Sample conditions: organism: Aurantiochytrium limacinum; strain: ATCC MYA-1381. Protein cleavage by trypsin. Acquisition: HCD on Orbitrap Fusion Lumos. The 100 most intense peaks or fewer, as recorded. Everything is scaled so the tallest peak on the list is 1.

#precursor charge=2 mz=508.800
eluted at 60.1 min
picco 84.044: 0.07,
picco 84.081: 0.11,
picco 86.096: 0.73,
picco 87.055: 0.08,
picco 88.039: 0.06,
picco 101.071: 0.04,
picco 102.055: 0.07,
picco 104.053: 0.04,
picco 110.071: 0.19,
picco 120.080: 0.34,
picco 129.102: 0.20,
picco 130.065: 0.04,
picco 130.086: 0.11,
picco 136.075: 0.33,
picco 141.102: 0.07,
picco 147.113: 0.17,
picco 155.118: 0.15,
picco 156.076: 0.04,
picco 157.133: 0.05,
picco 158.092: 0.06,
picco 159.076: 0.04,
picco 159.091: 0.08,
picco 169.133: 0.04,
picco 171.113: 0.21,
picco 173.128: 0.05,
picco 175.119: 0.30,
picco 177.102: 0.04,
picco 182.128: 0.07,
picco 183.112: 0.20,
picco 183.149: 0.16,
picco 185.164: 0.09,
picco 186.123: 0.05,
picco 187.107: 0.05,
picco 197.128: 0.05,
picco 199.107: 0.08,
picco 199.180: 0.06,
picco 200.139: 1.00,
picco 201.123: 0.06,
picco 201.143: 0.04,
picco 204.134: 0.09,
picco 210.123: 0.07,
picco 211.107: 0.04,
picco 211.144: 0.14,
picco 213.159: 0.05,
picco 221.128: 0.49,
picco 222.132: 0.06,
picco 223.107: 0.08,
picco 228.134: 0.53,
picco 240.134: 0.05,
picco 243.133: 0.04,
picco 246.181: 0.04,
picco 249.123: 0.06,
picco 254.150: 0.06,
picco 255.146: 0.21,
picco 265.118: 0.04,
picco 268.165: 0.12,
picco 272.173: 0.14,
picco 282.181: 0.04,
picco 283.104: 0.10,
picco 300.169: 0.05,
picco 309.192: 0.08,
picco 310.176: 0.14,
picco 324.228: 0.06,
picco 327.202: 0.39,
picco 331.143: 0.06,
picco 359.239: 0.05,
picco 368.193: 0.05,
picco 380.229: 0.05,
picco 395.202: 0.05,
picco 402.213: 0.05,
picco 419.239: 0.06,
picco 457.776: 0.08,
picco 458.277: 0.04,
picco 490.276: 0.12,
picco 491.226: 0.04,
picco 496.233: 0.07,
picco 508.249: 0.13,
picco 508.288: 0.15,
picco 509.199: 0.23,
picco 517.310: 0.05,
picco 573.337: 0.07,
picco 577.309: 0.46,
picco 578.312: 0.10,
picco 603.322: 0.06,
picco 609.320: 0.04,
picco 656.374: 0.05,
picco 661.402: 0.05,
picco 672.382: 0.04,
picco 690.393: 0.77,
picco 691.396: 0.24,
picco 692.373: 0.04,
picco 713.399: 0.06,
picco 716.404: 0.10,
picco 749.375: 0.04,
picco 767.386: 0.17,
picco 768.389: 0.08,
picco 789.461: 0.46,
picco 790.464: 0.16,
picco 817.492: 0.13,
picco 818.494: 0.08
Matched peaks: y1 +R at 175.119, y2 +P at 272.173, y3 +F at 419.239, y4 +A at 490.276, y5 +S at 577.309, y6 +L at 690.393, y7 +V at 789.461, b2 +NL at 228.134, b3 +V at 327.202, y1-NH3 at 158.092, y2-NH3 at 255.146, y3-NH3 at 402.213, y6-H2O at 672.382, b2-H2O at 210.123, b2-NH3 at 211.107, b3-H2O at 309.192, b3-NH3 at 310.176, a1 at 87.055, a2 at 200.139, int SA at 159.076, int LS-CO at 173.128, int LS-H2O at 183.112, int LV-CO at 185.164, int LS at 201.123, int LV at 213.159, imm(L/I) at 86.096, imm(F) at 120.080, a2+i at 201.143, y5+i at 578.312, y6+i at 691.396, y7+i at 790.464
Peptide matches:
#1 NLVLSAFPR 99%
Modified residues: none; Chemical formula: C47H77N13O12; Monoisotopic mass: 1015.5815 Da; Explained intensity: 53%; Cleavages seen: 7 of 8